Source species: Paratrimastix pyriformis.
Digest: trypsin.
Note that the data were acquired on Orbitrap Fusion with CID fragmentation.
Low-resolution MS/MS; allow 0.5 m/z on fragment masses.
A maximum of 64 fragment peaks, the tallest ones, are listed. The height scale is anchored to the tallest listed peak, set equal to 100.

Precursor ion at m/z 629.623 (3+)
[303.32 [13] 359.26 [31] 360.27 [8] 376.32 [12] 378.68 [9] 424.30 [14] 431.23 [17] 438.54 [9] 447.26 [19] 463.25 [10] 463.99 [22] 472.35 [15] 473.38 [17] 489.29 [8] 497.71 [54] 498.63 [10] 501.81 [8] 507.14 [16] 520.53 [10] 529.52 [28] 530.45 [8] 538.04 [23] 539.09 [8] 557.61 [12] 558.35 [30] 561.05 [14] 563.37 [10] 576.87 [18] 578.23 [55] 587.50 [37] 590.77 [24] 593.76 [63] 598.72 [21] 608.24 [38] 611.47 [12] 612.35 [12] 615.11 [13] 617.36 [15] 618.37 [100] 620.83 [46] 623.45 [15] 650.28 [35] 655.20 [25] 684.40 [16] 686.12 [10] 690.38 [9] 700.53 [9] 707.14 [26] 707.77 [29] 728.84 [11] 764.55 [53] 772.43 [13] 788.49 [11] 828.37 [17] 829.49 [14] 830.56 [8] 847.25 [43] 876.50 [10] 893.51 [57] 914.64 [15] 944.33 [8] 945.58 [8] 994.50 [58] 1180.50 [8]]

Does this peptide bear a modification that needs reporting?
Yep: a TMT 6/10/11-plex tag on the N-terminus, carbamidomethylation on C3 and oxidation on M5.

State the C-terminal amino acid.
Arginine [R].

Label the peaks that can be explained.
303.32 y2, 431.23 y3, 578.23 y4, 707.14 y5, 893.51 y6, 447.26 y6 2+, 684.40 b3, 847.25 b4, 994.50 b5, 497.71 b5 2+, 1180.50 b6, 590.77 b6 2+, 655.20 b7 2+, 728.84 b8 2+

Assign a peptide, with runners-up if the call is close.
[+229.1629]-FFC[+57.0215]YM[+15.9949]WEFQQR
Conf.: 0.99

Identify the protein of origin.
Acetyl-CoA synthetase (PAPYR_6378, A0ABQ8UIG0), residues 444 to 454.

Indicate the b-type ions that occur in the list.
b3, b4, b5, b6, b7 and b8.